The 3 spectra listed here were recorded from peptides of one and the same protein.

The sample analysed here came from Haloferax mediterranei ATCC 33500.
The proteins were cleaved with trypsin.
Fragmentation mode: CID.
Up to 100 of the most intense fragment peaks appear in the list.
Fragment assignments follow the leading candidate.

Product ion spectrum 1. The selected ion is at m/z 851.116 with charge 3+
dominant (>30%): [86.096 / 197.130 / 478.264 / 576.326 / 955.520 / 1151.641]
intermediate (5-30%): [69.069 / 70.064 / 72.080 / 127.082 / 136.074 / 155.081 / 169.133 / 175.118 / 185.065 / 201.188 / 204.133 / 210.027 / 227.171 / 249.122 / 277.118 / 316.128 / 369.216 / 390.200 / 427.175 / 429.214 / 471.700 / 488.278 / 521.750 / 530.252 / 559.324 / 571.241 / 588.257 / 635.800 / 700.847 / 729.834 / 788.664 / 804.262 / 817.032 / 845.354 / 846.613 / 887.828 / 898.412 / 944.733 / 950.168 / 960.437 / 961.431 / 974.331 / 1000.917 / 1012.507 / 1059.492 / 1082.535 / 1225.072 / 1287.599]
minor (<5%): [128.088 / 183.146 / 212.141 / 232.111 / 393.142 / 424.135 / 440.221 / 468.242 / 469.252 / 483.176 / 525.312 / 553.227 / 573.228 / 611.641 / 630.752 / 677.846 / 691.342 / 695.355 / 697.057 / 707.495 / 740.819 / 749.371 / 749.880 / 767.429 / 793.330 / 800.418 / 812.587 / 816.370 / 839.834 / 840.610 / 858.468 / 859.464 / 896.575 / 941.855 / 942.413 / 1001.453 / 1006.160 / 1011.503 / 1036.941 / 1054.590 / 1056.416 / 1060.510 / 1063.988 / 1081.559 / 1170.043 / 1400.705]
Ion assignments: 175.118 -> y1 +R | 488.278 -> y4 +VVD | 559.324 -> y5 +A | 858.468 -> y8 +GEL | 955.520 -> y9 +P | 478.264 -> y9(2+) | 1054.590 -> y10 +V | 1151.641 -> y11 +P | 576.326 -> y11(2+) | 1081.559 -> y20(2+) | 277.118 -> b2 +FE | 390.200 -> b3 +I | 960.437 -> b8 | 1059.492 -> b9 +V | 1287.599 -> b11 +LD | 1400.705 -> b12 +I | 469.252 -> b4-18 | 942.413 -> b8-18 | 249.122 -> a2 | 155.081 -> internal PG | 169.133 -> internal PV-28 | 197.130 -> internal PV | 468.242 -> internal EIPQ | 70.064 -> immonium P | 72.080 -> immonium V | 86.096 -> immonium L/I | 859.464 -> y8 M+1
Top candidate: FEIPQEDTVLDIPVPGELAVVDR
Confidence in the match: near certain

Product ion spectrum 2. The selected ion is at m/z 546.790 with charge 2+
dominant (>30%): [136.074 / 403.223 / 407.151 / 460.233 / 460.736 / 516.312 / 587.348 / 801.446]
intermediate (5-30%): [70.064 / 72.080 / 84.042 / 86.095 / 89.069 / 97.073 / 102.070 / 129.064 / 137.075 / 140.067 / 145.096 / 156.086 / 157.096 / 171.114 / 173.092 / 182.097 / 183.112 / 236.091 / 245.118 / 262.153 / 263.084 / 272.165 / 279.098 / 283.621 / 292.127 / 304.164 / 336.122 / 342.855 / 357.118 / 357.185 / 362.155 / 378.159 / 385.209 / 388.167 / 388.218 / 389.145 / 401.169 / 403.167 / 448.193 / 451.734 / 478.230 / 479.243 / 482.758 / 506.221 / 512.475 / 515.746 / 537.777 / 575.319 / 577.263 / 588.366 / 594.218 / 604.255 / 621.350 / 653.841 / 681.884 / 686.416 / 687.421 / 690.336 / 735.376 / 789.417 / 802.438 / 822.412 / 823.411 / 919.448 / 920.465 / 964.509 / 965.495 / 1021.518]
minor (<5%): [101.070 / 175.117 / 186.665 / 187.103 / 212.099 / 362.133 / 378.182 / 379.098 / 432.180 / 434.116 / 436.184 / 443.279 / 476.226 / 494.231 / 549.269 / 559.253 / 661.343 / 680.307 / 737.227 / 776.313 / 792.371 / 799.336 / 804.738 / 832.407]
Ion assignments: 175.117 -> y1 +R | 304.164 -> y2 +E | 403.223 -> y3 +V | 516.312 -> y4 +I | 587.348 -> y5 +A | 686.416 -> y6 +V | 801.446 -> y7 +D | 964.509 -> y8 +Y | 482.758 -> y8(2+) | 1021.518 -> y9 +G | 129.064 -> b2 +AG | 292.127 -> b3 +Y | 407.151 -> b4 +D | 506.221 -> b5 +V | 577.263 -> b6 +A | 690.336 -> b7 +I | 789.417 -> b8 +V | 389.145 -> b4-18 | 559.253 -> b6-18 | 101.070 -> a2 | 478.230 -> a5 | 537.777 -> prec-18(2+) | 279.098 -> internal YD | 72.080 -> immonium V | 86.095 -> immonium L/I | 136.074 -> immonium Y
Top candidate: AGYDVAIVER
Confidence in the match: near certain

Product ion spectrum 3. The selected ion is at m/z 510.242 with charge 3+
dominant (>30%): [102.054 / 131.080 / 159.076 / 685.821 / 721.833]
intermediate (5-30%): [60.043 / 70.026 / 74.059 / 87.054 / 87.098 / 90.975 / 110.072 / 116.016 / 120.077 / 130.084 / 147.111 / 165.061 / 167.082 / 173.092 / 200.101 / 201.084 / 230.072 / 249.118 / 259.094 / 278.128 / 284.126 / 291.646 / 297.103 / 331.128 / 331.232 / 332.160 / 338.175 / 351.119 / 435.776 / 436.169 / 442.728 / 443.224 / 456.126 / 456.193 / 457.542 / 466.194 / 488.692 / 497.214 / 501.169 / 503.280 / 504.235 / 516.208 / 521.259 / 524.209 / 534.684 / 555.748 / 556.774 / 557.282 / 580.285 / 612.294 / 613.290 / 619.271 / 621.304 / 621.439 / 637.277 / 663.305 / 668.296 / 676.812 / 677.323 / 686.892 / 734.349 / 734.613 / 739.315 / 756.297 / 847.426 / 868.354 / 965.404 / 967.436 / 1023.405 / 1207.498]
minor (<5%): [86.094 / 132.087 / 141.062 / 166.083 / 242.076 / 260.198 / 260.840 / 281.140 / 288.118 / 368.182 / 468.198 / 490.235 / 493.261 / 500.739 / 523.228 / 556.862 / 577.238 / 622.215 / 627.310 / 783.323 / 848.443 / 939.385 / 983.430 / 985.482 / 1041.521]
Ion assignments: 147.111 -> y1 +K | 74.059 -> y1(2+) | 260.198 -> y2 +L | 331.232 -> y3 +A | 503.280 -> y5 +GD | 663.305 -> y6 +C(+57.02) | 332.160 -> y6(2+) | 734.349 -> y7 +A | 847.426 -> y8 +I | 1041.521 -> y10 +GH | 521.259 -> y10(2+) | 556.774 -> y11(2+) +A | 621.304 -> y12(2+) +E | 685.821 -> y13(2+) +E | 159.076 -> b2 +SA | 288.118 -> b3 +E | 130.084 -> y1-17 | 612.294 -> y12-18(2+) | 676.812 -> y13-18(2+) | 131.080 -> a2 | 504.235 -> prec-18(3+) | 259.094 -> internal EE | 60.043 -> immonium S | 86.094 -> immonium L/I | 102.054 -> immonium E | 110.072 -> immonium H
Top candidate: SAEEAGHIAC(+57.02)GDALK
Confidence in the match: near certain

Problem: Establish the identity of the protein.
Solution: Electron transfer flavoprotein (fixC, I3R4M1).

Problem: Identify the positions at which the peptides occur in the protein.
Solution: AGYDVAIVER (27-36), SAEEAGHIACGDALK (38-52), FEIPQEDTVLDIPVPGELAVVDR (80-102).

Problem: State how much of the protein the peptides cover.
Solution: 11% of the protein: 48 of 456 residues.